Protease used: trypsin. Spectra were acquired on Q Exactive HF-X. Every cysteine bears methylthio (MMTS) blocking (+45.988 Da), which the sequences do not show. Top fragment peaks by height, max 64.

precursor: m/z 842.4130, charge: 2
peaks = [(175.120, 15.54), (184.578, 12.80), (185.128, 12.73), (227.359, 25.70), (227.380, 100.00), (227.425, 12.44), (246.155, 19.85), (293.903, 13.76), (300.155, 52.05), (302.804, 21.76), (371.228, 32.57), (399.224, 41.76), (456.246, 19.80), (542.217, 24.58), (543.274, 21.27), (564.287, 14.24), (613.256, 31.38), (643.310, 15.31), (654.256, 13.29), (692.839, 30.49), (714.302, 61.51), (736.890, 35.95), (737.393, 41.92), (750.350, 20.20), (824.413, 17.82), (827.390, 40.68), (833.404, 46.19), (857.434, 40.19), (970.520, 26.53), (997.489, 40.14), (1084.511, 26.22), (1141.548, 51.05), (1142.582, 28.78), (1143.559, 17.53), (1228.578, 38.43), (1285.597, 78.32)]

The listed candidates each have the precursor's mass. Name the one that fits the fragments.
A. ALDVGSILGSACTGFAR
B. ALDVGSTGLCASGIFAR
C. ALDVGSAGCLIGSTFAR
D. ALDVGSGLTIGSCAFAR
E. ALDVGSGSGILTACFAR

E, namely ALDVGSGSGILTACFAR. Number of matched b and y ions: 13 for A, 13 for B, 13 for C, 15 for D and 21 for E.

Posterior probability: 99%
Explained peaks: 1285.60 (y13), 714.30 (y6), 300.16 (b3), 1141.55 (y11), 833.40 (prec-H2O(2+)), 399.22 (b4), 827.39 (y7), 857.43 (b10), 997.49 (y9), 1228.58 (y12), 371.23 (a4), 613.26 (y5), 692.84 (y14(2+)), 970.52 (b11), 1084.51 (y10), 542.22 (y4), 543.27 (b6), 750.35 (y15(2+)), 246.16 (y2), 456.25 (b5), 175.12 (y1), 643.31 (y13(2+)), 185.13 (b2)